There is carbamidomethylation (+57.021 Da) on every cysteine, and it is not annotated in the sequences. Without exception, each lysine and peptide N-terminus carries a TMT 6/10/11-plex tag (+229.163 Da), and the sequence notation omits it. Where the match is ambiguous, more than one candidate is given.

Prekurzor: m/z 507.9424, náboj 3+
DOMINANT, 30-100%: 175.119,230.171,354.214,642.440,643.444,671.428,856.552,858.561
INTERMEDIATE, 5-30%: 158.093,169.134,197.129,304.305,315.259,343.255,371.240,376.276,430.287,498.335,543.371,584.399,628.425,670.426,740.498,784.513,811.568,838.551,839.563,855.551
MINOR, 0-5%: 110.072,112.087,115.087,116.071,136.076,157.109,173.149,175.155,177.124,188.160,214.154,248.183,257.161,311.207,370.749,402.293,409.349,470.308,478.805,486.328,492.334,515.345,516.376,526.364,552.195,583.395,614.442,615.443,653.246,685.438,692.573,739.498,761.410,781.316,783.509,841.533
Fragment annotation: 175.119 y1 +R; 552.195 y4 +GCC; 653.246 y5 +T; 781.316 y6 +Q; 515.345 b3 +TLA; 628.425 b4 +L; 157.109 y1-H2O; 158.093 y1-NH3; 761.410 p^2+; 112.087 immonium R-NH3; 230.171 intact tag
Shortlist: {"TLALLQTGCCR": "95%"}
Modifications: only the fixed ones
Formula: C60[13C]4H113N18[15N]O19S2
Theoretical neutral mass: 1520.8006 Da
Matched intensity: 22%
Backbone bonds with an ion: 6 of 10
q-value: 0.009
Organism: Rattus norvegicus
Neutral mass: 1520.805 Da

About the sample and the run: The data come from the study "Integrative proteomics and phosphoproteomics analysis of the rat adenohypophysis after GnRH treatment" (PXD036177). Sample from Rattus norvegicus. Recorded for this sample: material: adenohypophysis; multiplexed conditions: negative control and GnRH (gonadorelin) treated. The sample was digested using trypsin. Spectra from Q Exactive HF, fragmentation method HCD.